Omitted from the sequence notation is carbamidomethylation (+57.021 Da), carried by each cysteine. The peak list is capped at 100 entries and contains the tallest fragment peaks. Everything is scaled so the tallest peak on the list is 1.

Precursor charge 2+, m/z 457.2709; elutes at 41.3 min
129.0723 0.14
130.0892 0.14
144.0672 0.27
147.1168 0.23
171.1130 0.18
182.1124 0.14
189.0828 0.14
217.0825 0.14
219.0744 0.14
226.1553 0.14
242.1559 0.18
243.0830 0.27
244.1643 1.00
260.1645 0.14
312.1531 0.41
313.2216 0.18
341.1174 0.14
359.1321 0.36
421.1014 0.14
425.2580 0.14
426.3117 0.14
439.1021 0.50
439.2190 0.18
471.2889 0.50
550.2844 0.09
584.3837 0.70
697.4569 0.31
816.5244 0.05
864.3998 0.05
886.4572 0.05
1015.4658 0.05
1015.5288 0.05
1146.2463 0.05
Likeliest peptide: DTIIGAVPK (0.99)
Mods: none; Theoretical neutral mass: 912.5280 Da; Share of listed intensity explained: 48%; Cleavages seen: 4 of 8; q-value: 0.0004; Neutral mass: 912.527 Da
Assigned peaks:
244.1643  y2
471.2889  y5
584.3837  y6
697.4569  y7
217.0825  b2
226.1553  y2-H2O
312.1531  b3-H2O
189.0828  a2
171.1130  int. IG

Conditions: Sample organism: Arabidopsis thaliana. The digest was prepared with trypsin. Mass spectrometer used: TripleTOF 5600.